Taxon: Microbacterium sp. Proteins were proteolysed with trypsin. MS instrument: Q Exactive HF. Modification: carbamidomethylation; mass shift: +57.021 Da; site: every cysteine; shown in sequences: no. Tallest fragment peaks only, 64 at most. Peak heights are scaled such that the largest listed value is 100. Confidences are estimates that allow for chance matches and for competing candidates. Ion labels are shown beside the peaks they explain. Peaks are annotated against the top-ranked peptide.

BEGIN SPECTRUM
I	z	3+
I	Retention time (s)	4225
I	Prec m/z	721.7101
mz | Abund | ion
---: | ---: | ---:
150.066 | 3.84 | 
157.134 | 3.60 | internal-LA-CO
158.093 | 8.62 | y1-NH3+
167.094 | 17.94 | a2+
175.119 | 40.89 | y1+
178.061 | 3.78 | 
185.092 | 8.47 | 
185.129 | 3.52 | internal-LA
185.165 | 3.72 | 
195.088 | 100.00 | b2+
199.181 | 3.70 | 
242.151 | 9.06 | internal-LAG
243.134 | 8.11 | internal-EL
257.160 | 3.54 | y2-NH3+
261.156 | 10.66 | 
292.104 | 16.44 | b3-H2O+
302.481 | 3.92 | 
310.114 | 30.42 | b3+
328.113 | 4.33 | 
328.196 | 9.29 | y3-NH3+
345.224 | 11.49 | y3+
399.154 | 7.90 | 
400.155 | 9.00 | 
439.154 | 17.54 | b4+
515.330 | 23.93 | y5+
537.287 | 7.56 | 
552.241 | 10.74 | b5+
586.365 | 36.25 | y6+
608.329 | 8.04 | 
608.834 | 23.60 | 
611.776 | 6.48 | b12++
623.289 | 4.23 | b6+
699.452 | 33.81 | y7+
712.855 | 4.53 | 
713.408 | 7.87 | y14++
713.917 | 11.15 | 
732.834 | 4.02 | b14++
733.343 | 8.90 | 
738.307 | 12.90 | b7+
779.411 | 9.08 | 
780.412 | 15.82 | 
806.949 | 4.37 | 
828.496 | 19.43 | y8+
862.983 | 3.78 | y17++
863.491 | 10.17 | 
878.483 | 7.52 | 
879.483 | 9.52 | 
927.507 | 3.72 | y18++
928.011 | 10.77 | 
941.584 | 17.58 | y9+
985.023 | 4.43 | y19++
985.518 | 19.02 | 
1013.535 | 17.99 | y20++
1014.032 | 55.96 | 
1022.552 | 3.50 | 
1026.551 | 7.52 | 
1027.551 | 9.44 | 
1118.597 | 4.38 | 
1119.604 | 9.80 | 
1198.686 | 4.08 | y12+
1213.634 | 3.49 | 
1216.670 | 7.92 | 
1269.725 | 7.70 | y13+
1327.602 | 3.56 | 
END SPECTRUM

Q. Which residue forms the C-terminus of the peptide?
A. Arginine (R).

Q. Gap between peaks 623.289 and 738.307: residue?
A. A residue mass of 115.027, that of aspartate (D), matches the observed gap of 115.018.

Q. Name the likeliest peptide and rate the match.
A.
1. HGDELADRAGAELELAGIAVR [99%]

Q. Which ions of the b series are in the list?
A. b2, b3, b4, b5, b6, b7, b12 and b14.

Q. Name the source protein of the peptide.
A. Homoserine dehydrogenase (PWF71_10095, A0AAJ5SJR3, Microbacterium maritypicum), residues 28 to 48 (shared; other genes: 2).

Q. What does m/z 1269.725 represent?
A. m/z 1269.725 is labelled y13+, which refers to the last 13 residues (AGAELELAGIAVR), charge 1+.